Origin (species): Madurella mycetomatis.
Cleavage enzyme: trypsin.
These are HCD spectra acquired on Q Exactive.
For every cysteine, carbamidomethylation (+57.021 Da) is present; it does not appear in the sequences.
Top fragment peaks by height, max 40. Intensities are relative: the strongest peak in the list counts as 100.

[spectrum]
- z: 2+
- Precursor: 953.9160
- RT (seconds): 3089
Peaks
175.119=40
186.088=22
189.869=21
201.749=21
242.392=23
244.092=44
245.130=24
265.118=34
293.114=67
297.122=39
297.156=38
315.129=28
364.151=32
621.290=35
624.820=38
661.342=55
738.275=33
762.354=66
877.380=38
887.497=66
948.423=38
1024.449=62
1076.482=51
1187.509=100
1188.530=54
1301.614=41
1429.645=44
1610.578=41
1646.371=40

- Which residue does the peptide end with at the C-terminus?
  Arginine (R)

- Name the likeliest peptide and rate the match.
  YEGQELYFDNNEMVR, probability 0.99

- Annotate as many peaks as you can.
  175.119 is y1 | 762.354 is y6 | 877.380 is y7 | 1024.449 is y8 | 1187.509 is y9 | 1429.645 is y11 | 293.114 is b2 | 265.118 is a2 | 315.129 is int(EGQ)

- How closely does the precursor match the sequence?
  Theory gives m/z 953.9174; the error is then -1.5 ppm.

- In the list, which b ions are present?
  b2.

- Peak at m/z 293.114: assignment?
  m/z 293.114 is identified as b2, representing the first 2 residues (YE), charge 1+.

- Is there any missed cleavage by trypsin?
  Count: 0.